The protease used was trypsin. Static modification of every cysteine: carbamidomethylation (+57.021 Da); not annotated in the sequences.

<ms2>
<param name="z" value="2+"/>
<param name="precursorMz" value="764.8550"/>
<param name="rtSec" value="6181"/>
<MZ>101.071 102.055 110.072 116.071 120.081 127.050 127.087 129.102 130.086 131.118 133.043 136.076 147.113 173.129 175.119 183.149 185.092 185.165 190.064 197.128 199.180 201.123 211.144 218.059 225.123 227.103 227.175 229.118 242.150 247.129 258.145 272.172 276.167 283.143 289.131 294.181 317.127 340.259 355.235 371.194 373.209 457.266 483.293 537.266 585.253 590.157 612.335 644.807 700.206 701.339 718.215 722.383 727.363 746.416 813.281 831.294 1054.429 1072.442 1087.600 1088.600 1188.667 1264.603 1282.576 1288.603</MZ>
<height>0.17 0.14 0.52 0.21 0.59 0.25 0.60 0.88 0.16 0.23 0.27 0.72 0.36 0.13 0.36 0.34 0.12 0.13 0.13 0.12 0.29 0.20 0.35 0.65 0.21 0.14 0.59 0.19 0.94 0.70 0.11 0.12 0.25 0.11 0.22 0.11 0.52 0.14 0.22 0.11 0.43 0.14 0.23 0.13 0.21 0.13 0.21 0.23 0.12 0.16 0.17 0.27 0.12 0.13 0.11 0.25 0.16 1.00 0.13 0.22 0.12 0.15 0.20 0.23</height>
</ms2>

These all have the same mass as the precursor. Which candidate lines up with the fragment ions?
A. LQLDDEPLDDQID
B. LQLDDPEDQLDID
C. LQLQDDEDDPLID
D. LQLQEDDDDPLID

D fits best. For the b and y ions, the match counts are 4 for A, 4 for B, 7 for C and 9 for D.

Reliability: high, 99%
Annotation:
247.129 → y2
457.266 → y4
242.150 → b2
355.235 → b3
483.293 → b4
612.335 → b5
727.363 → b6
1072.442 → b9
1282.576 → b11
229.118 → y2-H2O
225.123 → b2-NH3
1054.429 → b9-H2O
371.194 → LQE internal
101.071 → Q immonium
102.055 → E immonium